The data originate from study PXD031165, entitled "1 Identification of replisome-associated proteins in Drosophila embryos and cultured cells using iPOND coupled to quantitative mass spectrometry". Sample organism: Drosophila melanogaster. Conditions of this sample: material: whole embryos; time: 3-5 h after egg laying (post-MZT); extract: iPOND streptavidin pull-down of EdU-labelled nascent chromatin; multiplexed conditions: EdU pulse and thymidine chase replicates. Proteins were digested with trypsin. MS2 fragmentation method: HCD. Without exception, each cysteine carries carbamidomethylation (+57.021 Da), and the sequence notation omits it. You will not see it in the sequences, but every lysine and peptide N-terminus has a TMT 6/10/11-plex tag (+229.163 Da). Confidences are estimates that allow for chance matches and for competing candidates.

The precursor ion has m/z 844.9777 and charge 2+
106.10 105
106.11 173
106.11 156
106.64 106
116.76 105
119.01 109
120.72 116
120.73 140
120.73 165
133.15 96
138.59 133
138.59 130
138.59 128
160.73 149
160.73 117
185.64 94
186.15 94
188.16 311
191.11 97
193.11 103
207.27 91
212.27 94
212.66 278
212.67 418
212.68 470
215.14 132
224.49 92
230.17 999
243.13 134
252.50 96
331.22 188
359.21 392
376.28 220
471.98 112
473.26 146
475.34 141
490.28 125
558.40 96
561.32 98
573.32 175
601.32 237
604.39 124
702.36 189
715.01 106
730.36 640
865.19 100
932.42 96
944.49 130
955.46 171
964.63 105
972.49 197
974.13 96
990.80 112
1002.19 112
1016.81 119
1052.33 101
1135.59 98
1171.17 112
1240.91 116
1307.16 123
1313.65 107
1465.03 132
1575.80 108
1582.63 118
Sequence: ENQEIELEVK
Probability: 99%
Modifications: only the fixed ones; Calculated monoisotopic mass: 1687.9398 Da; Backbone bonds with an ion: 8 of 9; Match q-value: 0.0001; Observed mass: 1687.941 Da; Order taken from the database: I5-E6
Peak identities: y1+ at 376.28; y2+ at 475.34; y3+ at 604.39; b1+ at 359.21; b2+ at 473.26; b3+ at 601.32; b4+ at 730.36; b6+ at 972.49; b6-NH3+ at 955.46; a1+ at 331.22; a3+ at 573.32; a4+ at 702.36; a6+ at 944.49; intact tag at 230.17